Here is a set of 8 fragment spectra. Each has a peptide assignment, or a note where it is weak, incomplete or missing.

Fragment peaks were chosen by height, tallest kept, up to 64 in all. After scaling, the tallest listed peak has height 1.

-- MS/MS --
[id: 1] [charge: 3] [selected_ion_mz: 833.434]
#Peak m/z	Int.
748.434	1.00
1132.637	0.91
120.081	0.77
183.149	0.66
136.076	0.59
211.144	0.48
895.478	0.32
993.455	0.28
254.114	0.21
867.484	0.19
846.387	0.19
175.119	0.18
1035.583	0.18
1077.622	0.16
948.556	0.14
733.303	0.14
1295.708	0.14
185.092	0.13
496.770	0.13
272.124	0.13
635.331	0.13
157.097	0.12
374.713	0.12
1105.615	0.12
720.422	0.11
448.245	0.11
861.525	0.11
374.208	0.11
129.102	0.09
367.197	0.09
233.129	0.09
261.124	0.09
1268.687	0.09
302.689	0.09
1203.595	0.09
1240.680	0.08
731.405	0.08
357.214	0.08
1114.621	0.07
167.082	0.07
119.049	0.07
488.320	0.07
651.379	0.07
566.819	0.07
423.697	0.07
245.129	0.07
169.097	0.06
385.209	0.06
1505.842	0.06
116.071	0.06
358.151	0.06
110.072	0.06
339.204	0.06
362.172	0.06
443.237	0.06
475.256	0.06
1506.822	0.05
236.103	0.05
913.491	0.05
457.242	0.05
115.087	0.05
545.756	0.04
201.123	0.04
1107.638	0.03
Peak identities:
  120.081 immonium F
  136.076 immonium Y
  157.097 int(PS-CO)
  167.082 int(PS-H2O)
  175.119 y1
  183.149 int(PI-CO)
  185.092 int(PS)
  201.123 int(SL)
  211.144 int(PI)
  233.129 int(YP-CO)
  245.129 int(FP)
  254.114 int(PSS-H2O)
  261.124 int(YP)
  272.124 int(PSS)
  358.151 b6-H2O++
  362.172 int(PYT)
  374.208 int(PIY)
  374.713 b7-H3PO4++
  385.209 int(PSSL)
  423.697 b7++
  448.245 b8-H3PO4++
  475.256 int(LPYT)
  488.320 y4
  496.770 b9-H3PO4++
  545.756 b9++
  566.819 y10++
  635.331 b6-H3PO4
  651.379 y5
  731.405 y6-NH3
  733.303 b6
  748.434 y6
  846.387 b7
  861.525 y7
  895.478 b8-H3PO4
  948.556 y8
  993.455 b8
  1035.583 y9
  1105.615 b10-H3PO4
  1114.621 y10-H2O
  1132.637 y10
  1203.595 b10
  1268.687 b11-H3PO4
  1295.708 y11
  1505.842 y13
Leading candidate: S[Phospho]RPPSQLFPIYPSSLPYTLVR [50%]; or SRPPS[Phospho]QLFPIYPSSLPYTLVR [50%]
Localization is not certain.

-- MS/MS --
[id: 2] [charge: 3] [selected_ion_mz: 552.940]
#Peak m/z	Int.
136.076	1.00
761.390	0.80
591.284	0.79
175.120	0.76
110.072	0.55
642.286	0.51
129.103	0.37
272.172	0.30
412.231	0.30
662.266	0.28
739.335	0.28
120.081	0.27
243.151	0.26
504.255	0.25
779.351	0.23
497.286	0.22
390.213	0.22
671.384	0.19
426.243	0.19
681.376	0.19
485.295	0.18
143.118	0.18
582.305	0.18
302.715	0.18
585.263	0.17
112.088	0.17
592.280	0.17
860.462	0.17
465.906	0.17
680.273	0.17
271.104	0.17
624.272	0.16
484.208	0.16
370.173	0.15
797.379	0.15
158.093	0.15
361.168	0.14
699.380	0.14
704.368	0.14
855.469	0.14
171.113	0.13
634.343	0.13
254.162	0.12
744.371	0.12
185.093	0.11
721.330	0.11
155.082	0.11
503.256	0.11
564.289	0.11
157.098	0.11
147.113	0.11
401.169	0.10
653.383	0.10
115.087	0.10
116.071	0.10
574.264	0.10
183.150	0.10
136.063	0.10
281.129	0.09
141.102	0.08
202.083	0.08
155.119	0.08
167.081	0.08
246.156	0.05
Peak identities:
  112.088 immonium R-NH3
  158.093 y1-NH3
  175.120 y1
  246.156 y2
  390.213 y4
  426.243 b4-H3PO4
  504.255 y5
  574.264 y6-NH3
  591.284 y6
  680.273 b6-H2O
  699.380 b7-H3PO4
  704.368 y7
  744.371 y8-NH3
  761.390 y8
  779.351 b7-H2O
  855.469 b9-H3PO4
  860.462 y9
Leading candidate: RS[Phospho]VTSSVVGLSNGSAR [40%]; or RSVT[Phospho]SSVVGLSNGSAR [30%]; or RSVTS[Phospho]SVVGLSNGSAR [20%]; or RSVTSS[Phospho]VVGLSNGSAR [10%]
Localization is not certain.

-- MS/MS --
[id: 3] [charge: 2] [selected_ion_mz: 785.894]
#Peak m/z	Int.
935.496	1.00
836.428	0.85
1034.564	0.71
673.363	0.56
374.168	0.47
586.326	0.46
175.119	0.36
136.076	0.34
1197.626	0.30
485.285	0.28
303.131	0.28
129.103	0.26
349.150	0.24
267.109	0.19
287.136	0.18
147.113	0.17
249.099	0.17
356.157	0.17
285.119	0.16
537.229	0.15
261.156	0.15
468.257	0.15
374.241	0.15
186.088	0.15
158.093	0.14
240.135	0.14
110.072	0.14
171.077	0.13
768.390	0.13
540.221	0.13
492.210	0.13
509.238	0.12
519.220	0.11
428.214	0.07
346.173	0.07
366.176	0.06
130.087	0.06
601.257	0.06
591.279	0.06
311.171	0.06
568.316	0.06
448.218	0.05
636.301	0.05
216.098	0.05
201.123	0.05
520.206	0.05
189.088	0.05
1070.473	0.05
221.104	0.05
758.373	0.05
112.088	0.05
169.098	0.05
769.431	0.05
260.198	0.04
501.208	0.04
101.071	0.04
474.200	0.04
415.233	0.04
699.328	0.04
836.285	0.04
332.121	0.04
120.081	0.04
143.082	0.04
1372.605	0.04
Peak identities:
  112.088 immonium R-NH3
  136.076 immonium Y
  143.082 int(AA)
  158.093 y1-NH3
  169.098 int(PA)
  171.077 b2-H2O
  175.119 y1
  186.088 int(NA)
  189.088 b2
  216.098 int(TN)
  240.135 int(PAA)
  285.119 b3-H2O
  287.136 int(TNA)
  303.131 b3
  311.171 int(PAAA)
  346.173 a4
  349.150 int(NAY)
  356.157 b4-H2O
  374.168 b4
  448.218 int(NAYV)
  468.257 y9++
  485.285 y5
  509.238 a5
  519.220 b5-H2O
  520.206 b5-NH3
  537.229 b5
  568.316 y6-H2O
  586.326 y6
  636.301 b6
  673.363 y7
  836.428 y8
  935.496 y9
  1034.564 y10
  1197.626 y11
Leading candidate: STNAYVVYSTPAAAR [99%]

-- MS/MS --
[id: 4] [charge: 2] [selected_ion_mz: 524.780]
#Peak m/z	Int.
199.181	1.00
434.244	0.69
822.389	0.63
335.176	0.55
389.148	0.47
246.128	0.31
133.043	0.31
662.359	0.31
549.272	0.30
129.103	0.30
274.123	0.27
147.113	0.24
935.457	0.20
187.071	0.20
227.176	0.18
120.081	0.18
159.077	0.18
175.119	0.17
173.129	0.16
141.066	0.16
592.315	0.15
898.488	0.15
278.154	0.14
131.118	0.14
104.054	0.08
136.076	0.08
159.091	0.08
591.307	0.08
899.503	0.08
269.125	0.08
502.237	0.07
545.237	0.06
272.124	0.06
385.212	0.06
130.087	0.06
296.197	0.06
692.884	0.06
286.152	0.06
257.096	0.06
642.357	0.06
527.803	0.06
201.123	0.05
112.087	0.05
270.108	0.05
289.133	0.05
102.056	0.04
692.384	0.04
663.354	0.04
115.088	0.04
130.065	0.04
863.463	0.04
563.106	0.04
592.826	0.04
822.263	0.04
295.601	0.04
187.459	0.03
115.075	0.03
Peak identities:
  104.054 immonium M
  129.103 y1-H2O
  130.087 y1-NH3
  133.043 immonium C(cam)
  147.113 y1
  199.181 a2
  227.176 b2
  246.128 int(LC[Carbamidomethyl]-CO)
  272.124 int(DVG)
  274.123 int(LC[Carbamidomethyl])
  278.154 y2
  335.176 y3
  385.212 int(LDVG)
  389.148 int(C[Carbamidomethyl]LD)
  434.244 y4
  502.237 int(LC[Carbamidomethyl]LD)
  549.272 y5
  662.359 y6
  822.389 y7
Leading candidate: ILC[Carbamidomethyl]LDVGMK [99%]

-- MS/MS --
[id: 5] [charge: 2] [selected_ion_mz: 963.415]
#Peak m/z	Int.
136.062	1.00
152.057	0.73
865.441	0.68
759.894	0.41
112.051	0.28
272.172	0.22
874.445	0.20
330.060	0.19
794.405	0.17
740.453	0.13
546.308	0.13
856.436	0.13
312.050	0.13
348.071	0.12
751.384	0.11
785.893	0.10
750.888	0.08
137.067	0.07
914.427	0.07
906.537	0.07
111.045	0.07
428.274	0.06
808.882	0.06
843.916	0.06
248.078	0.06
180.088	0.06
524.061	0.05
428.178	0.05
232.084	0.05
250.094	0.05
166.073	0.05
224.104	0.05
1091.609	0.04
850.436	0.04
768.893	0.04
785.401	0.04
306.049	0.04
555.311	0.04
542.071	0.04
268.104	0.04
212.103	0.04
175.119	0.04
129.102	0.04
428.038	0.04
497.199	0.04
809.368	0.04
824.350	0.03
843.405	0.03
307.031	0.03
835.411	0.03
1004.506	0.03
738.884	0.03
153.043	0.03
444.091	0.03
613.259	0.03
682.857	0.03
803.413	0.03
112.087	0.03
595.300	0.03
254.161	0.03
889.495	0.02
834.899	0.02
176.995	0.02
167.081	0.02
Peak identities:
  112.087 immonium R-NH3
  175.119 y1
  212.103 b3-H3PO4
  254.161 y2-H2O
  272.172 y2
  428.178 int(PGSAD)
  428.274 y3
  546.308 y10-H3PO4++
  595.300 y10++
  682.857 y13-H3PO4++
  740.453 y6
  759.894 y15-H3PO4++
  808.882 y15++
  824.350 b10-H3PO4
  906.537 y8-H3PO4
  914.427 precursor-H3PO4++
  1004.506 y8
  1091.609 y10-H3PO4
Leading candidate: AAS[Phospho]PGSADNAPS[Phospho]PSKRPR [98%]

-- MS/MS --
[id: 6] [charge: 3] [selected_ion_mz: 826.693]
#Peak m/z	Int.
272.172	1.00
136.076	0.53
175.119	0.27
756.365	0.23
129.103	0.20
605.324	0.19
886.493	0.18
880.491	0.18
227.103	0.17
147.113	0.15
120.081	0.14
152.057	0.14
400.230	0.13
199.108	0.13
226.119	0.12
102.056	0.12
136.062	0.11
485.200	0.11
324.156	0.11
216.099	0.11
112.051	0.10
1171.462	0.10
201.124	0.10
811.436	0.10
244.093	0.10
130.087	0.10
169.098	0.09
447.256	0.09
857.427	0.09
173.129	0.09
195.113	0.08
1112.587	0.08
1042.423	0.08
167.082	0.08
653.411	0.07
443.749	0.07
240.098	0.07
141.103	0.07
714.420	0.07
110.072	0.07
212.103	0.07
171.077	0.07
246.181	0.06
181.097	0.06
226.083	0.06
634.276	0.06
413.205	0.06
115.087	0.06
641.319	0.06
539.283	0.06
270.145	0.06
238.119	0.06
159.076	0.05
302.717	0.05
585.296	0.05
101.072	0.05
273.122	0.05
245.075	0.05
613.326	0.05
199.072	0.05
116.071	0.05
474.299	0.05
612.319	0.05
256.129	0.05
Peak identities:
  101.072 immonium Q
  102.056 immonium E
  129.103 y1-H2O
  130.087 y1-NH3
  147.113 y1
  173.129 y3++
  216.099 a2
  226.083 b2-H2O
  244.093 b2
  246.181 y2
  443.749 y8++
  474.299 y4
  605.324 y11++
  886.493 y8
  1042.423 b9-H3PO4
  1112.587 y10
  1171.462 b10-H3PO4
Leading candidate: NENTQS[Phospho]RDDEPPEPTVDEVVK [50%]; or NENT[Phospho]QSRDDEPPEPTVDEVVK [35%]
Localization is not certain.

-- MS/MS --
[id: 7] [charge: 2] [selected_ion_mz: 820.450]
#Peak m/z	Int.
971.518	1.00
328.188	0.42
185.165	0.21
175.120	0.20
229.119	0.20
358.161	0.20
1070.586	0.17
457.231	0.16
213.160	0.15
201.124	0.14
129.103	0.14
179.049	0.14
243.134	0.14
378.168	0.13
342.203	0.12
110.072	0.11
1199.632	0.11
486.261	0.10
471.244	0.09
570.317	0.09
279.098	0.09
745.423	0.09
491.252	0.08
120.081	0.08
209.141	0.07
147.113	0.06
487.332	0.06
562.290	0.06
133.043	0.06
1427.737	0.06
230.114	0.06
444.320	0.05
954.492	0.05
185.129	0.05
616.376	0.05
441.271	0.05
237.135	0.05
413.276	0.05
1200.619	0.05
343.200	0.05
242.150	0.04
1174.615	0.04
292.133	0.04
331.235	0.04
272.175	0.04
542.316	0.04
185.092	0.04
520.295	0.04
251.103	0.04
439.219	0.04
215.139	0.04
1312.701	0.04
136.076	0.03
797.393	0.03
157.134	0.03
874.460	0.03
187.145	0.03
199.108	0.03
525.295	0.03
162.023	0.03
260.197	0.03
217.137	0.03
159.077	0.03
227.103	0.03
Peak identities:
  157.134 int(LA-CO)
  175.120 y1
  185.129 int(LA)
  185.165 a2
  199.108 int(PE-CO)
  201.124 int(LD-CO)
  213.160 b2
  215.139 int(LE-CO)
  227.103 int(PE)
  229.119 int(LD)
  243.134 int(LE)
  328.188 b3
  342.203 int(LDL)
  358.161 int(DLE)
  413.276 a4
  441.271 b4
  457.231 int(DLEV)
  471.244 int(LDLE)
  486.261 y8++
  487.332 y4
  542.316 a5
  570.317 b5
  616.376 y5
  745.423 y6
  874.460 y7
  954.492 y8-NH3
  971.518 y8
  1070.586 y9
  1199.632 y10
  1312.701 y11
  1427.737 y12
Leading candidate: VLDLEVPEEELAKR [99%]

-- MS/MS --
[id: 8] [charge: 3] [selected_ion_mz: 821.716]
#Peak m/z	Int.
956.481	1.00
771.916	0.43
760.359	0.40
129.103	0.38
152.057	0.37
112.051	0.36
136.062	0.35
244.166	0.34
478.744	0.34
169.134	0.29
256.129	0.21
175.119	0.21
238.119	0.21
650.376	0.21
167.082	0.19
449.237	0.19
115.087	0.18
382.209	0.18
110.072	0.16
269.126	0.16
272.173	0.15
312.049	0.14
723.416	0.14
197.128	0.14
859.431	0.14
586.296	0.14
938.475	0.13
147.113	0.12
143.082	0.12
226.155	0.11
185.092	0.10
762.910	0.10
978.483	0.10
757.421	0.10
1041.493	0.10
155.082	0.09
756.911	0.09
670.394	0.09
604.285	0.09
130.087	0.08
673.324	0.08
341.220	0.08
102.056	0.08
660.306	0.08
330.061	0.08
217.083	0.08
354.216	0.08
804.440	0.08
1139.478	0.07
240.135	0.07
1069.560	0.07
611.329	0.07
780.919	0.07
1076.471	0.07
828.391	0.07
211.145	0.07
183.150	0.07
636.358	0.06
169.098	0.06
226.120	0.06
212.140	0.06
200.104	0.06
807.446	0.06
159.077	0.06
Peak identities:
  102.056 immonium E
  110.072 immonium H
  115.087 a2
  129.103 y1-H2O
  130.087 y1-NH3
  143.082 b2
  147.113 y1
  200.104 b3
  238.119 int(PSA-H2O)
  256.129 int(PSA)
  269.126 b4-H3PO4
  382.209 b5-H3PO4
  449.237 y5
  478.744 y10++
  586.296 y6
  673.324 y7
  760.359 y8
  859.431 y9
  938.475 y10-H2O
  956.481 y10
  1041.493 b11-H3PO4
  1069.560 y11
Leading candidate: AAGS[Phospho]LSEKEGEPSALPVSSHGGSTK [65%]; or AAGSLS[Phospho]EKEGEPSALPVSSHGGSTK [25%]; or AAGSLSEKEGEPS[Phospho]ALPVSSHGGSTK [10%]
Localization is not certain.

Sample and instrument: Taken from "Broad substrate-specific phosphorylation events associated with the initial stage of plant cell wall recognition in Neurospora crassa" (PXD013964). Sample species: Neurospora crassa. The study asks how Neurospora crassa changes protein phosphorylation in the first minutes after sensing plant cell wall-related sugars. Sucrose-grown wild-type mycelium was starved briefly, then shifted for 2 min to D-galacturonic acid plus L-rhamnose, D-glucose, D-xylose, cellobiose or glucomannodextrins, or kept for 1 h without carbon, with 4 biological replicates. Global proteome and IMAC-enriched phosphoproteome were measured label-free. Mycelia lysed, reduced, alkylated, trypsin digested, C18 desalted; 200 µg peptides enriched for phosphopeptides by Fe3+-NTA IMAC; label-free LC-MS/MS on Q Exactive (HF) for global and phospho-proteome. The protease used was trypsin.